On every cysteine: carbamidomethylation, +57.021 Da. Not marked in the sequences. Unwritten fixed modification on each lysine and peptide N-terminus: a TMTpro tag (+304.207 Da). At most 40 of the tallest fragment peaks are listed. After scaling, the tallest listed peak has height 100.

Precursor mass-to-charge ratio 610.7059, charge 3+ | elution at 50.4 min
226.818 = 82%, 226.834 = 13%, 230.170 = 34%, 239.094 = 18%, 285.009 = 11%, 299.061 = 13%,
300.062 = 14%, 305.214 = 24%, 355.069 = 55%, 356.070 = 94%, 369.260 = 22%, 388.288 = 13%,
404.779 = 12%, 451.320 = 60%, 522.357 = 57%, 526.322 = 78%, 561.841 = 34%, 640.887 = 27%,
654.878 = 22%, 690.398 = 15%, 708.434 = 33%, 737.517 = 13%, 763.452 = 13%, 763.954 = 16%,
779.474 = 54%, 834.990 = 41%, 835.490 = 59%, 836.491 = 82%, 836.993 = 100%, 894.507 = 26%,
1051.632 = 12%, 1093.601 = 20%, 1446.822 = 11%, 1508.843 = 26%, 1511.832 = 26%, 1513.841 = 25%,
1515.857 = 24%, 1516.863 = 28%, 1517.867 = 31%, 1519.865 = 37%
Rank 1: KAQDAWAK
Estimated confidence: firm
Calculated monoisotopic mass: 1829.0981 Da
Explained intensity: 35%
Bond coverage: 7 of 7
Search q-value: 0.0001
Source protein: Probable acetyl-CoA acetyltransferase (Bd2095, Q6MLB9)
Residues: 185-192
Organism: Bdellovibrio bacteriovorus
Precursor neutral mass: 1829.096 Da
Residues whose order the peaks leave open: none
Fragment annotation:
- 305.214: cleaved tag
- 369.260: b1^2
- 404.779: b2^2
- 451.320: y1
- 522.357: y2
- 526.322: b4^2
- 561.841: b5^2
- 654.878: b6^2
- 690.398: b7^2
- 708.434: y3
- 737.517: b1
- 779.474: y4
- 894.507: y5
- 1051.632: b4
- 1093.601: y7

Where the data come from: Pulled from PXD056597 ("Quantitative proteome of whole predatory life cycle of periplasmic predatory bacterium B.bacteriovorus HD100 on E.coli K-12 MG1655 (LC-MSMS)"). The sample originates from Bdellovibrio bacteriovorus HD100. Sample details: strain: HD100 and K-12 MG1655; material: cell pellet; genotype: wild type; medium: Ca/HEPES buffer. Digestion enzyme: trypsin. Instrument = Orbitrap Fusion Lumos.